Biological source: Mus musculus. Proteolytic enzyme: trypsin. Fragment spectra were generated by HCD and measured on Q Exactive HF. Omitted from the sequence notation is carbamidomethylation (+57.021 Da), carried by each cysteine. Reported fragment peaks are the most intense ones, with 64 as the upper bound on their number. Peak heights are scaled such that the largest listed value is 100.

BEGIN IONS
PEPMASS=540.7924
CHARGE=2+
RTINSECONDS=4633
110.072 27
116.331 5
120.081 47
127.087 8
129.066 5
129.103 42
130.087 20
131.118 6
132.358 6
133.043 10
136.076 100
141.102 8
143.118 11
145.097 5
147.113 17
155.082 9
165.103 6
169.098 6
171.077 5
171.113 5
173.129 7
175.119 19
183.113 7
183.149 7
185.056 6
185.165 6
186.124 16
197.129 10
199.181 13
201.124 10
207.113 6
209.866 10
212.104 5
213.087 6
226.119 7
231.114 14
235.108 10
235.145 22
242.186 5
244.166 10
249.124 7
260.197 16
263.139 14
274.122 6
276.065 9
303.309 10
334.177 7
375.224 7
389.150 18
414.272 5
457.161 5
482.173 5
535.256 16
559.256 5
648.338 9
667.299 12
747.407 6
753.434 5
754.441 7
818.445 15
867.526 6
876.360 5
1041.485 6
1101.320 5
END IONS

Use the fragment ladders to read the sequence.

For the precursor at m/z 540.7924 in charge state 2+, the neutral mass is 1079.570 Da.

We read the y series from the C-terminus, starting from water plus a proton (19.018):
y1 147.113: +128.095 = K
y2 260.197: +113.084 = L/I
y3 375.224: +115.027 = D
y4 535.256: +160.032 = C(+57.02)
y5 648.338: +113.082 = L/I
y6 747.407: +99.069 = V
y7 818.445: +71.038 = A
Subtract the last y ion from the whole peptide (MH+): 262.13 = a gap that may be V + Y (this step gives no order)

b ions, from the N-terminus, starting at a proton (1.007):
b2 263.139: +262.132 = a gap that may be V + Y (this step gives no order)
b3 334.177: +71.038 = A

Result: <262.132>AVLCDLK, incomplete where a mass is shown. L = Leu or Ile.

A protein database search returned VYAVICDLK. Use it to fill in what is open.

The gap of 262.132 is VY, calculated 262.132.
The peptide's calculated mass is 1079.569 Da.

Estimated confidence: 99%
Peak labels:
129.103 → y1-H2O
130.087 → y1-NH3
133.043 → immonium C(cam)
136.076 → immonium Y
147.113 → y1
235.145 → a2
242.186 → y2-H2O
260.197 → y2
263.139 → b2
334.177 → b3
375.224 → y3
389.150 → int ICD
535.256 → y4
648.338 → y5
747.407 → y6
818.445 → y7